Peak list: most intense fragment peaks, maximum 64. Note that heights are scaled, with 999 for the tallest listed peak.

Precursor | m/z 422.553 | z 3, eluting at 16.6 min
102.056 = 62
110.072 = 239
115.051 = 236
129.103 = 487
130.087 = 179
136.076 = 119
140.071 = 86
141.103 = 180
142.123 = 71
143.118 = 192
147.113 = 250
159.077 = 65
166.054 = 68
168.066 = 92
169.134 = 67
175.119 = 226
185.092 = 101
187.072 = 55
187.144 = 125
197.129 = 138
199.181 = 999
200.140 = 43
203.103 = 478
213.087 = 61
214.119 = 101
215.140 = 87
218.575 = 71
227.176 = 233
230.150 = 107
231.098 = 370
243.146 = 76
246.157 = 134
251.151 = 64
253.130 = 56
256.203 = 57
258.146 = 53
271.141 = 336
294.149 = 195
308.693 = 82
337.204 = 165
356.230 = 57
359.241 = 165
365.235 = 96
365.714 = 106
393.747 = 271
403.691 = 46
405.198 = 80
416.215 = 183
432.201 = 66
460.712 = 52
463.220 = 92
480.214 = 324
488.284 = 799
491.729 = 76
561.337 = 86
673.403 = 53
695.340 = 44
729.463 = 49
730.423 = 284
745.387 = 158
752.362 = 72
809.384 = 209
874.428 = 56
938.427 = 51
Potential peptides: {"LLTESK(gg)GEM(ox)K": "firm"}
Mods: a diglycine remnant of ubiquitin on K6 and oxidation on M9 | Elemental formula: C52H92N14O20S | Explained intensity: 35% | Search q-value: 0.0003 | From protein: Coiled-coil domain-containing protein 18 (CCDC18, Q5T9S5) | Location: 692-701 | Precursor neutral mass: 1264.637 Da | Order not shown by the fragments: S5-K6, G7-E8
Marked peaks: 199.181 [a2]; 129.103 [y1-H2O]; 480.214 [y4]; 147.113 [y1]; 227.176 [b2]; 809.384 [y6]; 294.149 [y2]; 416.215 [y4-CH4SO]; 130.087 [y1-NH3]; 745.387 [y6-CH4SO]; 230.150 [y2-CH4SO]; 405.198 [y6²⁺]; 102.056 [immonium E]; 874.428 [y7-CH4SO]; 460.712 [y7-H2O²⁺]; 938.427 [y7]

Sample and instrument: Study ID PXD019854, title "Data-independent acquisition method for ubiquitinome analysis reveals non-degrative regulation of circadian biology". The sample originates from Homo sapiens. Experimental condition: strain: U2OS; material: cells; treatment: MG132 (proteasome inhibitor); dose: 10 µM; time: 4 h; medium: DMEM with 10% fetal bovine serum; extract: diGly (K-ε-GG) antibody enrichment; fraction: pool P2. Protease: trypsin. Instrument: Q Exactive (fragmentation by HCD).